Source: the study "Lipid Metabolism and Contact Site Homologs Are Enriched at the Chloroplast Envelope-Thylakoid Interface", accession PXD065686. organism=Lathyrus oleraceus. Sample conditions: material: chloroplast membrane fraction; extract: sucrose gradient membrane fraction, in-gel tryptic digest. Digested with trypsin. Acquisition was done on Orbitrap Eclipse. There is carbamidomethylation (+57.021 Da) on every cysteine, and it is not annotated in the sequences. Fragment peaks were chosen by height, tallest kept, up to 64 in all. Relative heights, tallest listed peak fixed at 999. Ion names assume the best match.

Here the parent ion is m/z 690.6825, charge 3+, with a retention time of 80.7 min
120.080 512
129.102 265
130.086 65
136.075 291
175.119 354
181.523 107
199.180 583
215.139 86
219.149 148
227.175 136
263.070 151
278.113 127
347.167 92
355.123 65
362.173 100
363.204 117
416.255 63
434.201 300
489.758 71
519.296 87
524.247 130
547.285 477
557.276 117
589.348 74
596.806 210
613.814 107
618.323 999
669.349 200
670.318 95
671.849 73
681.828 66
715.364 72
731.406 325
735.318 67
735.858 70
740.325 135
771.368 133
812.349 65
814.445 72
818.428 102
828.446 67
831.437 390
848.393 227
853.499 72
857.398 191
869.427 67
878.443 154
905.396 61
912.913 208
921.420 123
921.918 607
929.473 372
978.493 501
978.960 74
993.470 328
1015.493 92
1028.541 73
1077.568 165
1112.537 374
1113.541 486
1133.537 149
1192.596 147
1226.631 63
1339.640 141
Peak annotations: y1 = 175.119, y3 = 347.167, y4 = 434.201, y5 = 547.285, y6 = 618.323, y7 = 731.406, y8 = 878.443, y9 = 993.470, b3 = 278.113, b5 = 519.296, b8 = 831.437, b9 = 978.493, b9(2+) = 489.758, b10 = 1077.568, b11 = 1192.596, b11(2+) = 596.806, b12 = 1339.640, b12(2+) = 670.318, y8-64 = 814.445, y9-64 = 929.473, y10-64 = 1028.541, precursor-64(3+) = 669.349, internal DM[Oxidation] = 263.070, internal FVD = 362.173, imm(F) = 120.080, imm(Y) = 136.075
Putative peptide: YGGLKPSQFVDM[Oxidation]IALSGDR [secure]
Elemental formula: C91H144N24O29S; Explained intensity: 54%; Bonds covered: 12 of 18; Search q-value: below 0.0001; Source protein: 5'-3' exonuclease domain-containing protein (KIW84_073122, A0A9D4ZYI5); Position in protein: 303-321; Protein's organism: Pisum sativum; Measured neutral mass: 2069.026 Da; Stretches of unproven order: Y1-G3, L4-K5, P6-Q8, G17-D18